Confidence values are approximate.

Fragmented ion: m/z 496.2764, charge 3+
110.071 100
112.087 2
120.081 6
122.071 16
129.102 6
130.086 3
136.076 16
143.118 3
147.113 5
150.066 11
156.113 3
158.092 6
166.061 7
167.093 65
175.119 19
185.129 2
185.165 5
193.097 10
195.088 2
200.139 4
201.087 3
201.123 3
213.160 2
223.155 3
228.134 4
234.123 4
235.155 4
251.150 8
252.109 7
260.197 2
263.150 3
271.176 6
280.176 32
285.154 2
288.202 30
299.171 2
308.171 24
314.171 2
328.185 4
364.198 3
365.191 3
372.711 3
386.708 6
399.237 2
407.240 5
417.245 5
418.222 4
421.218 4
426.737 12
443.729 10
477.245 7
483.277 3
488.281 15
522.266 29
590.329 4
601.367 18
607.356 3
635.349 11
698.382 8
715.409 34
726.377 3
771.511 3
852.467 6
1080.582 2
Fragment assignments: 175.119 is y1 +R, 288.202 is y2 +L, 417.245 is y3 +E, 488.281 is y4 +A, 601.367 is y5 +L, 715.409 is y6 +N, 852.467 is y7 +H, 426.737 is y7²⁺, 483.277 is y8²⁺ +I, 1080.582 is y9 +D, 590.329 is y10²⁺ +V, 195.088 is b1 +(+57.02)-H, 308.171 is b2 +I, 407.240 is b3 +V, 522.266 is b4 +D, 635.349 is b5 +I, 386.708 is b6²⁺ +H, 443.729 is b7²⁺ +N, 158.092 is y1-NH3, 271.176 is y2-NH3, 399.237 is y3-H2O, 698.382 is y6-NH3, 418.222 is y7-NH3²⁺, 167.093 is a1, 280.176 is a2, 607.356 is a5, 185.129 is int LA, 185.165 is int IV-CO, 200.139 is int NL-CO, 201.087 is int AE, 213.160 is int IV, 223.155 is int IH-CO, 228.134 is int NL, 251.150 is int IH, 252.109 is int HN, 299.171 is int NLA, 314.171 is int LAE, 328.185 is int IVD, 365.191 is int IHN, 110.071 is imm(H), 112.087 is imm(R-NH3)
Sequences that fit:
  (+57.02)-HIVDIHNLAELR | leaning, 65%
  H(+57.02)IVDIHNLAELR | doubtful, 25%
Same sequence; the site is what is uncertain.
Protein: Xanthine dehydrogenase FAD-binding subunit (xdhB, Q8X6C5)

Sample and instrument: Species: Escherichia coli. The digestion used trypsin. Instrument and fragmentation method: Q Exactive, HCD.